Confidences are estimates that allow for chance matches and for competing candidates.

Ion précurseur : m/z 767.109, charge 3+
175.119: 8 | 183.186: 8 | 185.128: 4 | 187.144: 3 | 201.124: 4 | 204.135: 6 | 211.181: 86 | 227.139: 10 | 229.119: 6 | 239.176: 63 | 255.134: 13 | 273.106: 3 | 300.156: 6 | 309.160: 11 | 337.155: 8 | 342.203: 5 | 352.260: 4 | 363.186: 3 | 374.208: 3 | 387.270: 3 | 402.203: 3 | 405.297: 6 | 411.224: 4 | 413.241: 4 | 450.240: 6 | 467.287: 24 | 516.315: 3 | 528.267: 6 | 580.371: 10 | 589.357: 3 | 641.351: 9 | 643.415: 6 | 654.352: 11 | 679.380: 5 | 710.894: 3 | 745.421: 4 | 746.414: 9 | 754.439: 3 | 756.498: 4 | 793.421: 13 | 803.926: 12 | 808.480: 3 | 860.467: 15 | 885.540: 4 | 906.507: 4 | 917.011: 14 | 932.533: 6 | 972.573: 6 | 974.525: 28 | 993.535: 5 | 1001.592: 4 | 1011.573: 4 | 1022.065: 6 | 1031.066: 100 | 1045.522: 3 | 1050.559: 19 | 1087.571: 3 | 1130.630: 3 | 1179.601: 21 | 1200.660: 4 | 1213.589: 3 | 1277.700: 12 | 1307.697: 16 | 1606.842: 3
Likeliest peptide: (+26)-IVIDLIDAIKEGSINYELVR, moderate
Annotated peaks:
- y18^2+, 1031.066
- a2, 211.181
- b2, 239.176
- y17^2+, 974.525
- b4, 467.287
- y10, 1179.601
- y9, 1050.559
- y11, 1307.697
- y15^2+, 860.467
- y16^2+, 917.011
- y6, 793.421
- y14^2+, 803.926
- y11^2+, 654.352
- b5, 580.371
- y13^2+, 746.414
- y1, 175.119
- y18-18^2+, 1022.065
- int. ID, 229.119
- int. IDA, 300.156
- int. IDL, 342.203
- y8, 993.535
- y5, 679.380
- b3, 352.260
- int. SI, 201.124
- y7, 906.507
- int. AI, 185.128
- int. LIDA, 413.241
- b7, 808.480
- y12^2+, 710.894
- y3, 387.270
- y14, 1606.842
- y4, 516.315

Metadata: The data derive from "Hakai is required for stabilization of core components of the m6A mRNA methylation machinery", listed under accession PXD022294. Organism: Drosophila melanogaster. Recorded for this sample: strain: S2R+; material: cells; silac mix: Hakai knockdown (heavy) vs lacZ control knockdown (light), forward. Enzyme: trypsin. Recorded with HCD fragmentation (instrument: Q Exactive Plus).